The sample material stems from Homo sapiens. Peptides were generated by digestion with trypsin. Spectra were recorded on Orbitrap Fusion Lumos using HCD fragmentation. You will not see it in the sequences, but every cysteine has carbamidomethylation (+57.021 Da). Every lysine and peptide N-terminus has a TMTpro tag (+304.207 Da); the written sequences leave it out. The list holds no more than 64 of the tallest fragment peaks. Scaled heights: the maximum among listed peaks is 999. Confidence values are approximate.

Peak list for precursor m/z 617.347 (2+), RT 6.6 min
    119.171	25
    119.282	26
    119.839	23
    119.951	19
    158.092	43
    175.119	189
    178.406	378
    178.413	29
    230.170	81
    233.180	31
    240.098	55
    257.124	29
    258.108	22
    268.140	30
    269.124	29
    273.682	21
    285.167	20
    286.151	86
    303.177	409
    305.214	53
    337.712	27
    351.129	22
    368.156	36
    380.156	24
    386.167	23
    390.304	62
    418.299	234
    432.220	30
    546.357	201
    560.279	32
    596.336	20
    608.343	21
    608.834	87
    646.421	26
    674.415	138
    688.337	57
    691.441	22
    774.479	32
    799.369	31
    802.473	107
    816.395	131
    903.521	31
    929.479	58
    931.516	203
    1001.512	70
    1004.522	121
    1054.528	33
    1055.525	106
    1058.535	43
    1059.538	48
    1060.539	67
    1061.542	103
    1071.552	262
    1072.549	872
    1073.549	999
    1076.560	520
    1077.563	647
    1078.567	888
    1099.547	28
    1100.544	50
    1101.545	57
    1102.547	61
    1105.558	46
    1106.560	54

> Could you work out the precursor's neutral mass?
Evaluating 2 × (m/z − 1.00728) gives 1232.679 Da.

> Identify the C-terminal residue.
Arginine, R.

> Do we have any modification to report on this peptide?
No modification to report.

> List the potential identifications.
LQQQEQR (prob. 99%)

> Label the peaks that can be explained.
m/z 303.177: y2
m/z 418.299: b1
m/z 931.516: b5
m/z 546.357: b2
m/z 175.119: y1
m/z 674.415: b3
m/z 816.395: y6
m/z 802.473: b4
m/z 608.834: p-NH3^2
m/z 286.151: y2-NH3
m/z 390.304: a1
m/z 688.337: y5
m/z 305.214: whole tag
m/z 158.092: y1-NH3
m/z 368.156: int(QQE-H2O)
m/z 560.279: y4
m/z 774.479: a4
m/z 903.521: a5
m/z 799.369: y6-NH3
m/z 432.220: y3
m/z 646.421: a3
m/z 386.167: int(QQE)
m/z 608.343: p-H2O^2
m/z 285.167: y2-H2O